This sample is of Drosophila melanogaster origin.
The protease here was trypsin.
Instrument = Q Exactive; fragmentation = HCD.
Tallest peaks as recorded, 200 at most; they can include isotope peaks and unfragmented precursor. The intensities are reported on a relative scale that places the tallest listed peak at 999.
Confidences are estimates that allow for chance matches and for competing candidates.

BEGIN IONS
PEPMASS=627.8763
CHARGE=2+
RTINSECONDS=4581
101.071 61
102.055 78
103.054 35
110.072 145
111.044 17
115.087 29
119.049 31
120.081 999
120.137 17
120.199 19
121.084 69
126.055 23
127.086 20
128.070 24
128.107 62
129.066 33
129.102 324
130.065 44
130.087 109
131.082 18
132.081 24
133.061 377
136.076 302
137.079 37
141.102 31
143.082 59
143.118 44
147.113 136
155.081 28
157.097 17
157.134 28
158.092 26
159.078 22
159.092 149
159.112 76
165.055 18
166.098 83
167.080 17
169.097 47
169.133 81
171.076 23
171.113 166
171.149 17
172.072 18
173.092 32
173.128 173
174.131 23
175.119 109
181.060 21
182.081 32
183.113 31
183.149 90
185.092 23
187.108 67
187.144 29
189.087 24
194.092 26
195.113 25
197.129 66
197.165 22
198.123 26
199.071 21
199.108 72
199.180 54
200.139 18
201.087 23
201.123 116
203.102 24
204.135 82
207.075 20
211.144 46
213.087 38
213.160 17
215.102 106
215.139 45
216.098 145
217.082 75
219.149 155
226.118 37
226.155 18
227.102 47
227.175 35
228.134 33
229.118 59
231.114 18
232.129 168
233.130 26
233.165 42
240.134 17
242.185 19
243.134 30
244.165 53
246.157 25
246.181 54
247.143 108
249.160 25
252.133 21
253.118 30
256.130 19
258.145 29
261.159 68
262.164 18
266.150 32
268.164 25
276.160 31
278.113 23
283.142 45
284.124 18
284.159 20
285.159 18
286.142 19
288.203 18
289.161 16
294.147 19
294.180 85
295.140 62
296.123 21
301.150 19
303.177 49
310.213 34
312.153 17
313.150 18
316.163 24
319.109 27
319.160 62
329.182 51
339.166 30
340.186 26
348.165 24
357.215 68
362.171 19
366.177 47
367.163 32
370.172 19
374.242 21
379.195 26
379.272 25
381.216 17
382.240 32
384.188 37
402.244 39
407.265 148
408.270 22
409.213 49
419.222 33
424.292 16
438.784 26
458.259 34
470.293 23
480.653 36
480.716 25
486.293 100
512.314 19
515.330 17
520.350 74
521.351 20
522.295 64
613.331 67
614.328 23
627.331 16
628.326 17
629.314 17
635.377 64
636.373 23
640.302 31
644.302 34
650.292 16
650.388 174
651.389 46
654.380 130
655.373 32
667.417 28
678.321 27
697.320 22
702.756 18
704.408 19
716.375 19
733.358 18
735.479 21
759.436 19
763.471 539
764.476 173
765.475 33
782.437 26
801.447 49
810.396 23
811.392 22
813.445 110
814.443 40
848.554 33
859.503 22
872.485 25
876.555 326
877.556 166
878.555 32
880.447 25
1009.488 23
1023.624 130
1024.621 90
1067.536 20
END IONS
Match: KIDPPVIIFVN, probability 0.99
Molecular formula: C61H99N13O15; Calculated mass: 1253.7384 Da; Error: -0.2 ppm; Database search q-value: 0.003; Cleavage: one end was not made by the enzyme
Explained peaks:
* 120.081 = imm. F
* 121.084 = imm. F isotope
* 133.061 = y1
* 215.102 = y2-NH3
* 232.129 = y2
* 233.130 = y2 isotope
* 242.185 = b2
* 276.160 = b5++
* 294.180 = int PPV
* 310.213 = int PVI
* 340.186 = b3-NH3
* 357.215 = b3
* 362.171 = y3-NH3
* 374.242 = int IIF
* 379.195 = y3
* 382.240 = b7++
* 407.265 = int PPVI
* 408.270 = int PPVI isotope
* 438.784 = b8++
* 512.314 = b9++
* 520.350 = int PPVII
* 521.351 = int PPVII isotope
* 650.388 = b6
* 651.389 = b6 isotope
* 667.417 = int PPVIIF
* 735.479 = a7
* 763.471 = b7
* 764.476 = b7 isotope
* 765.475 = b7 2nd isotope
* 876.555 = b8
* 877.556 = b8 isotope
* 878.555 = b8 2nd isotope
* 1023.624 = b9
* 1024.621 = b9 isotope